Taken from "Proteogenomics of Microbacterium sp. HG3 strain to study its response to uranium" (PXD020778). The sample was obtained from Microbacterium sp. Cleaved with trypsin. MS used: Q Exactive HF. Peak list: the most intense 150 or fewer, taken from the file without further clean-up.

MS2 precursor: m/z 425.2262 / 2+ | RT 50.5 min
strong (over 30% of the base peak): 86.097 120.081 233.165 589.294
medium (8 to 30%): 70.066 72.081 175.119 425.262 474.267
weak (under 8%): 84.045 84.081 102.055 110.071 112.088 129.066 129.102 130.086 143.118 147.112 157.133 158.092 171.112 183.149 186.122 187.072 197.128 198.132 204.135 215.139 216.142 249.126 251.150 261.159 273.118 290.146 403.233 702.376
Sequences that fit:
1. FLDALDR, 99%
Molecular formula: C38H60N10O12
Theoretical neutral mass: 848.4392 Da
Backbone bonds with an ion: 6 of 6
Precursor neutral mass: 848.438 Da
Residues the ladder does not order: none
Fragment annotation: F immonium = 120.08 | L/I immonium = 86.10 | a2 = 233.17 | y5 = 589.29 | y1 = 175.12 | y4 = 474.27 | b2 = 261.16 | y6 = 702.38 | y2-17 = 273.12 | internal DA = 187.07 | R-17 immonium = 112.09 | y3 = 403.23 | y2 = 290.15 | y1-17 = 158.09